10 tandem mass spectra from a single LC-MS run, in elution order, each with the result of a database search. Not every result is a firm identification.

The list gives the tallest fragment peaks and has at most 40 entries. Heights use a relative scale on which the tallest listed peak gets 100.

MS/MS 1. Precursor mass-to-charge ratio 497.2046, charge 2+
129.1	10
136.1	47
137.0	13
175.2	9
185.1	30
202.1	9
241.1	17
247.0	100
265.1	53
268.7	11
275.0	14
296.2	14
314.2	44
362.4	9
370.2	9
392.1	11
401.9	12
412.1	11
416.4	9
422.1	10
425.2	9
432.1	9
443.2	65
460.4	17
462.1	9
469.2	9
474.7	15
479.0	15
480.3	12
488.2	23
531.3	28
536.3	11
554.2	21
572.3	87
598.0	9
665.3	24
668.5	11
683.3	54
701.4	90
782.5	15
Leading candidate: EYEEEER(+10)
P(correct): 99%
Not ruled out: none
Explained intensity: 50%
Cleavages seen: 5 of 6
Stretches of unproven order: E1-Y2
Peak assignments:
129.1	10	unknown
136.1	47	immonium Y
137.0	13	unknown
175.2	9	unknown
185.1	30	y1
202.1	9	unknown
241.1	17	unknown
247.0	100	unknown
265.1	53	a2
268.7	11	unknown
275.0	14	b2-H2O
296.2	14	y2-H2O
314.2	44	y2
362.4	9	unknown
370.2	9	unknown
392.1	11	unknown
401.9	12	unknown
412.1	11	unknown
416.4	9	unknown
422.1	10	b3
425.2	9	y3-H2O
432.1	9	unknown
443.2	65	y3
460.4	17	unknown
462.1	9	unknown
469.2	9	unknown
474.7	15	unknown
479.0	15	unknown
480.3	12	unknown
488.2	23	parent-H2O 2+
531.3	28	unknown
536.3	11	unknown
554.2	21	unknown
572.3	87	y4
598.0	9	unknown
665.3	24	unknown
668.5	11	unknown
683.3	54	unknown
701.4	90	y5
782.5	15	unknown

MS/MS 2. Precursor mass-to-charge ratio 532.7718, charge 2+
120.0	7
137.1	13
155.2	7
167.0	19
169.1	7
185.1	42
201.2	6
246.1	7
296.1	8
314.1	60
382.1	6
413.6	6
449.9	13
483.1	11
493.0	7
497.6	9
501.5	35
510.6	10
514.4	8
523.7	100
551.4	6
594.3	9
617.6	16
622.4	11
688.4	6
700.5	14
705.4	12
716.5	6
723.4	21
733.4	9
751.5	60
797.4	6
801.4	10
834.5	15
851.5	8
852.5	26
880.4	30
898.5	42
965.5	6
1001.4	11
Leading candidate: R(+10)PTWAEER(+10)
P(correct): 99%
Not ruled out: none
Explained intensity: 68%
Cleavages seen: 7 of 7
Stretches of unproven order: none
Peak assignments:
120.0	7	unknown
137.1	13	unknown
155.2	7	unknown
167.0	19	y1-H2O
169.1	7	unknown
185.1	42	y1
201.2	6	unknown
246.1	7	b2-H2O
296.1	8	unknown
314.1	60	y2
382.1	6	unknown
413.6	6	unknown
449.9	13	y7 2+
483.1	11	unknown
493.0	7	unknown
497.6	9	unknown
501.5	35	unknown
510.6	10	unknown
514.4	8	y4
523.7	100	parent-H2O 2+
551.4	6	b4
594.3	9	unknown
617.6	16	unknown
622.4	11	b5
688.4	6	unknown
700.5	14	y5
705.4	12	unknown
716.5	6	unknown
723.4	21	a6
733.4	9	b6-H2O
751.5	60	b6
797.4	6	unknown
801.4	10	y6
834.5	15	unknown
851.5	8	unknown
852.5	26	a7
880.4	30	b7
898.5	42	y7
965.5	6	unknown
1001.4	11	unknown

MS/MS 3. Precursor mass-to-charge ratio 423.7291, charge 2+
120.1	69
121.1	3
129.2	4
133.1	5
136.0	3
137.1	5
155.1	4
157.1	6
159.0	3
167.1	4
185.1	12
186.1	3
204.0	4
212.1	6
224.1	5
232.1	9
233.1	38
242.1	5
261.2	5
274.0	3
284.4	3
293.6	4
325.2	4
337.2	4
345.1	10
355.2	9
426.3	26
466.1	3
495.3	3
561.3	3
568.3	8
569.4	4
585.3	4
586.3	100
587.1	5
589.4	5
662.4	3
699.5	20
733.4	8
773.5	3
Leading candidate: FLC(cam)ALGR(+10)
P(correct): 99%
Not ruled out: none
Explained intensity: 57%
Cleavages seen: 6 of 6
Stretches of unproven order: none
Peak assignments:
120.1	69	unknown
121.1	3	unknown
129.2	4	unknown
133.1	5	unknown
136.0	3	unknown
137.1	5	unknown
155.1	4	unknown
157.1	6	unknown
159.0	3	unknown
167.1	4	y1-H2O
185.1	12	y1
186.1	3	unknown
204.0	4	unknown
212.1	6	unknown
224.1	5	y2-H2O
232.1	9	unknown
233.1	38	a2
242.1	5	y2
261.2	5	b2
274.0	3	unknown
284.4	3	unknown
293.6	4	unknown
325.2	4	unknown
337.2	4	y3-H2O
345.1	10	unknown
355.2	9	y3
426.3	26	y4
466.1	3	unknown
495.3	3	unknown
561.3	3	unknown
568.3	8	y5-H2O
569.4	4	unknown
585.3	4	unknown
586.3	100	y5
587.1	5	unknown
589.4	5	unknown
662.4	3	b6
699.5	20	y6
733.4	8	unknown
773.5	3	unknown

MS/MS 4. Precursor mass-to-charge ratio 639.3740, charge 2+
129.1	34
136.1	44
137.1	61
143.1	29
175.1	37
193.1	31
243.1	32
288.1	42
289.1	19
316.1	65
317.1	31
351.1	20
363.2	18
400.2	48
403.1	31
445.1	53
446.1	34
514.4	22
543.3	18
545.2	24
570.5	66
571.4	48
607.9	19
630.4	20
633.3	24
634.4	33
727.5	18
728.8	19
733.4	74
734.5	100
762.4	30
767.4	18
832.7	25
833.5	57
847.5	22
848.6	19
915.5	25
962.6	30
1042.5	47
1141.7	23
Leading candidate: K(+8)VDEAIALFQK(+8)
P(correct): 75%
Not ruled out: none
Peak assignments:
129.1	34	unknown
136.1	44	unknown
137.1	61	y1-H2O
143.1	29	unknown
175.1	37	unknown
193.1	31	unknown
243.1	32	unknown
288.1	42	unknown
289.1	19	unknown
316.1	65	unknown
317.1	31	unknown
351.1	20	b3
363.2	18	unknown
400.2	48	y7 2+
403.1	31	unknown
445.1	53	unknown
446.1	34	unknown
514.4	22	unknown
543.3	18	y4
545.2	24	unknown
570.5	66	unknown
571.4	48	unknown
607.9	19	unknown
630.4	20	parent-H2O 2+
633.3	24	unknown
634.4	33	unknown
727.5	18	y6
728.8	19	unknown
733.4	74	unknown
734.5	100	unknown
762.4	30	unknown
767.4	18	unknown
832.7	25	unknown
833.5	57	unknown
847.5	22	unknown
848.6	19	unknown
915.5	25	unknown
962.6	30	unknown
1042.5	47	y9
1141.7	23	y10

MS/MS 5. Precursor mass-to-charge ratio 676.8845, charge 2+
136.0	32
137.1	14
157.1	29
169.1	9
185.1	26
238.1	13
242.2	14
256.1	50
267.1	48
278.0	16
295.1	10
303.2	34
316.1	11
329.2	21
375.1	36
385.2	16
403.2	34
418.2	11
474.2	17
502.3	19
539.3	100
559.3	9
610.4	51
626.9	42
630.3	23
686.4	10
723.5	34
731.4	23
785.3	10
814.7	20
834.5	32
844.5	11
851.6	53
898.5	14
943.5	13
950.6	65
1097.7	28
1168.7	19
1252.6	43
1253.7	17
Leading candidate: SPAFVQLAPLSSK(+8)
P(correct): 99%
Not ruled out: none
Explained intensity: 60%
Cleavages seen: 9 of 12
Stretches of unproven order: S1-P2, P9-L10, S12-K13
Peak assignments:
136.0	32	unknown
137.1	14	unknown
157.1	29	a2
169.1	9	unknown
185.1	26	b2
238.1	13	b3-H2O
242.2	14	y2
256.1	50	b3
267.1	48	unknown
278.0	16	unknown
295.1	10	unknown
303.2	34	unknown
316.1	11	unknown
329.2	21	y3
375.1	36	unknown
385.2	16	b4-H2O
403.2	34	b4
418.2	11	unknown
474.2	17	a5
502.3	19	b5
539.3	100	y5
559.3	9	unknown
610.4	51	y6
626.9	42	unknown
630.3	23	b6
686.4	10	unknown
723.5	34	y7
731.4	23	unknown
785.3	10	unknown
814.7	20	unknown
834.5	32	y8-NH3
844.5	11	unknown
851.6	53	y8
898.5	14	unknown
943.5	13	unknown
950.6	65	y9
1097.7	28	y10
1168.7	19	y11
1252.6	43	unknown
1253.7	17	unknown

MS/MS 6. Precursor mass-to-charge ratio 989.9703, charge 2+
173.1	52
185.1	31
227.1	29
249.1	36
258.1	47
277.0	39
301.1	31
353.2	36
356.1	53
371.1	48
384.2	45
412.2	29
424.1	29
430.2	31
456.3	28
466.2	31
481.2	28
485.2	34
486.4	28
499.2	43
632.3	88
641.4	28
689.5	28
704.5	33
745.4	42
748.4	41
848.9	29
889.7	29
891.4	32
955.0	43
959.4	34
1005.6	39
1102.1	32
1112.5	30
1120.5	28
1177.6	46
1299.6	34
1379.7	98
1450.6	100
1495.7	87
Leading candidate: SLGGDVASDGDFLIFEGNR(+10)
P(correct): 99%
Not ruled out: none
Explained intensity: 45%
Cleavages seen: 13 of 18
Stretches of unproven order: S1-L2, G4-D5, S8-D9, F12-L13, G17-N18
Peak assignments:
173.1	52	a2
185.1	31	y1
227.1	29	unknown
249.1	36	unknown
258.1	47	b3
277.0	39	unknown
301.1	31	unknown
353.2	36	unknown
356.1	53	y3
371.1	48	unknown
384.2	45	unknown
412.2	29	b5-H2O
424.1	29	unknown
430.2	31	b5
456.3	28	unknown
466.2	31	unknown
481.2	28	unknown
485.2	34	y4
486.4	28	unknown
499.2	43	unknown
632.3	88	y5
641.4	28	unknown
689.5	28	unknown
704.5	33	unknown
745.4	42	y6
748.4	41	unknown
848.9	29	unknown
889.7	29	y17 2+
891.4	32	unknown
955.0	43	unknown
959.4	34	unknown
1005.6	39	y8
1102.1	32	unknown
1112.5	30	unknown
1120.5	28	y9
1177.6	46	y10
1299.6	34	unknown
1379.7	98	y12
1450.6	100	y13
1495.7	87	unknown

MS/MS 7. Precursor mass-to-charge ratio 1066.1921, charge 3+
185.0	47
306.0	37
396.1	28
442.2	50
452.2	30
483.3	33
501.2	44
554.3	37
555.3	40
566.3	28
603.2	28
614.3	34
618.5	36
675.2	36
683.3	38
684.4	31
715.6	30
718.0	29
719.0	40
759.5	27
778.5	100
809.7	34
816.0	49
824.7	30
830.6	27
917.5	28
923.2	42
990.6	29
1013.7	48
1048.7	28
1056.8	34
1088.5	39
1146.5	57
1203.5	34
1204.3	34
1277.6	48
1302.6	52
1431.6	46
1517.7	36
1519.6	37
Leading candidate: LVSQTGPVHAPIFTMSVEVDGNSFEASGPSK(+8)
P(correct): 90%
Not ruled out: none
Explained intensity: 31%
Cleavages seen: 10 of 30
Stretches of unproven order: L1-M15, S16-V17, G21-N22, F24-E25, G28-K31
Peak assignments:
185.0	47	a2
306.0	37	unknown
396.1	28	y4
442.2	50	unknown
452.2	30	unknown
483.3	33	y5
501.2	44	unknown
554.3	37	y6
555.3	40	unknown
566.3	28	unknown
603.2	28	unknown
614.3	34	unknown
618.5	36	unknown
675.2	36	unknown
683.3	38	y7 or b7
684.4	31	unknown
715.6	30	unknown
718.0	29	unknown
719.0	40	unknown
759.5	27	unknown
778.5	100	unknown
809.7	34	y16 2+
816.0	49	unknown
824.7	30	unknown
830.6	27	y8
917.5	28	y9
923.2	42	unknown
990.6	29	b10 or y19-NH3 2+
1013.7	48	unknown
1048.7	28	unknown
1056.8	34	unknown
1088.5	39	y11
1146.5	57	unknown
1203.5	34	y12
1204.3	34	unknown
1277.6	48	unknown
1302.6	52	y13
1431.6	46	y14
1517.7	36	unknown
1519.6	37	unknown

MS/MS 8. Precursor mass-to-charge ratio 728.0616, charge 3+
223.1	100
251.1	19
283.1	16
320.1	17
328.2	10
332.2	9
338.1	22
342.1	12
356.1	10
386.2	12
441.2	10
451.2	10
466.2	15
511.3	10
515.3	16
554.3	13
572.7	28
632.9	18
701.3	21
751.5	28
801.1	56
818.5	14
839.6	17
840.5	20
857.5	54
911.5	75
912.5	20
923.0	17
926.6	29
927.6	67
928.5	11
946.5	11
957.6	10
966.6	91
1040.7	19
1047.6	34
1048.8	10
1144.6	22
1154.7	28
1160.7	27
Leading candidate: SYSMIVNNLLK(+8)PISVEGSSK(+8)
P(correct): 99%
Not ruled out: none
Explained intensity: 70%
Cleavages seen: 12 of 19
Stretches of unproven order: S1-Y2, N7-L9, P12-I13, S14-V15, S18-K20
Peak assignments:
223.1	100	a2
251.1	19	b2
283.1	16	unknown
320.1	17	b3-H2O
328.2	10	unknown
332.2	9	unknown
338.1	22	b3
342.1	12	unknown
356.1	10	unknown
386.2	12	y4
441.2	10	a4
451.2	10	b4-H2O
466.2	15	unknown
511.3	10	unknown
515.3	16	y5
554.3	13	unknown
572.7	28	unknown
632.9	18	unknown
701.3	21	y7
751.5	28	y14 2+
801.1	56	y15 2+
818.5	14	unknown
839.6	17	unknown
840.5	20	unknown
857.5	54	y16 2+
911.5	75	y9
912.5	20	y9 isotope
923.0	17	y17 2+
926.6	29	unknown
927.6	67	b17 2+
928.5	11	unknown
946.5	11	unknown
957.6	10	y18-H2O 2+
966.6	91	y18 2+
1040.7	19	unknown
1047.6	34	y10
1048.8	10	y10 isotope
1144.6	22	unknown
1154.7	28	unknown
1160.7	27	y11

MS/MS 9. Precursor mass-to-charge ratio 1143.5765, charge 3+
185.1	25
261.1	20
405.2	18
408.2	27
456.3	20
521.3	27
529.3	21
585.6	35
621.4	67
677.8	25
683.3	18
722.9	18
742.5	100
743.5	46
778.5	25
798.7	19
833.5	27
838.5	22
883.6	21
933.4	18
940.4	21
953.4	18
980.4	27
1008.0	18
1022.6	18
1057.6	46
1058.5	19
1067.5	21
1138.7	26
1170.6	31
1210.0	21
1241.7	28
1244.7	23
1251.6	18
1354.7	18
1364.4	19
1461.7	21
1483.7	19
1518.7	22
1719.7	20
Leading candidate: (cam)-KPPTFGDASVIALELLNSGYEFDEGSIIFNK
P(correct): 35%
Not ruled out: none
Peak assignments:
185.1	25	unknown
261.1	20	y2
405.2	18	unknown
408.2	27	y3
456.3	20	unknown
521.3	27	y4
529.3	21	b10 2+
585.6	35	b11 2+ or y10 2+
621.4	67	b12 2+
677.8	25	b13 2+
683.3	18	unknown
722.9	18	unknown
742.5	100	b14 2+
743.5	46	unknown
778.5	25	y7
798.7	19	unknown
833.5	27	unknown
838.5	22	unknown
883.6	21	unknown
933.4	18	unknown
940.4	21	unknown
953.4	18	unknown
980.4	27	unknown
1008.0	18	unknown
1022.6	18	y9
1057.6	46	b10
1058.5	19	b10 isotope
1067.5	21	unknown
1138.7	26	unknown
1170.6	31	b11
1210.0	21	unknown
1241.7	28	b12
1244.7	23	unknown
1251.6	18	unknown
1354.7	18	b13 or b25 2+
1364.4	19	unknown
1461.7	21	y12
1483.7	19	b14
1518.7	22	y13
1719.7	20	y15

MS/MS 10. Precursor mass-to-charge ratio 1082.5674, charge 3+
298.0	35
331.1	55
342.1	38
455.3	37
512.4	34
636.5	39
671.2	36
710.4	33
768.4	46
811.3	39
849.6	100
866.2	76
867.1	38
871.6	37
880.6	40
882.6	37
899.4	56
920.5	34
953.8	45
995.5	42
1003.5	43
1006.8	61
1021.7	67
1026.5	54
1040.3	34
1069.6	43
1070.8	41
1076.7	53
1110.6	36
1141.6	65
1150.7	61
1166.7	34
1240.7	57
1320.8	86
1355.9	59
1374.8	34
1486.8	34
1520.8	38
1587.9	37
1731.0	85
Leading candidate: IDLGVHVDGFIANVAHTFVVDVAQGTQVTGR(+10)
P(correct): 90%
Not ruled out: none
Explained intensity: 46%
Cleavages seen: 12 of 30
Stretches of unproven order: I1-D2, G4-V5, H6-D8, G9-I11, A12-H16, V22-G25, T26-R31
Peak assignments:
298.0	35	unknown
331.1	55	unknown
342.1	38	b3
455.3	37	unknown
512.4	34	unknown
636.5	39	b18 3+
671.2	36	y6
710.4	33	unknown
768.4	46	unknown
811.3	39	unknown
849.6	100	b8
866.2	76	unknown
867.1	38	unknown
871.6	37	y25 3+ or b17-H2O 2+
880.6	40	b17 2+
882.6	37	unknown
899.4	56	unknown
920.5	34	unknown
953.8	45	b18 2+
995.5	42	unknown
1003.5	43	b19 2+
1006.8	61	y29 3+
1021.7	67	unknown
1026.5	54	y10
1040.3	34	y20 2+
1069.6	43	unknown
1070.8	41	unknown
1076.7	53	parent-H2O 3+
1110.6	36	b21 2+
1141.6	65	y11
1150.7	61	unknown
1166.7	34	b11
1240.7	57	y12
1320.8	86	unknown
1355.9	59	unknown
1374.8	34	y26 2+
1486.8	34	y14
1520.8	38	unknown
1587.9	37	y15
1731.0	85	unknown

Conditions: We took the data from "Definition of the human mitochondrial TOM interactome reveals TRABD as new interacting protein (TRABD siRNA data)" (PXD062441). The material is from Homo sapiens. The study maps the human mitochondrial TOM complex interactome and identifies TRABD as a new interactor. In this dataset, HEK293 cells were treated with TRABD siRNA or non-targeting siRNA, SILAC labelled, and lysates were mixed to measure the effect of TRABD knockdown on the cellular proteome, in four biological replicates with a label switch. Experimental condition: strain: HEK293 Flp-In T-REx; material: whole cell lysate; medium: SILAC DMEM high glucose with 10% dialyzed FBS; time: 72 h after siRNA transfection; silac mix: TRABD siRNA versus non-targeting siRNA. The peptides result from digestion with trypsin. MS instrument: Orbitrap Ascend | fragmentation: HCD. MS2 resolution: low (0.5 m/z tolerance).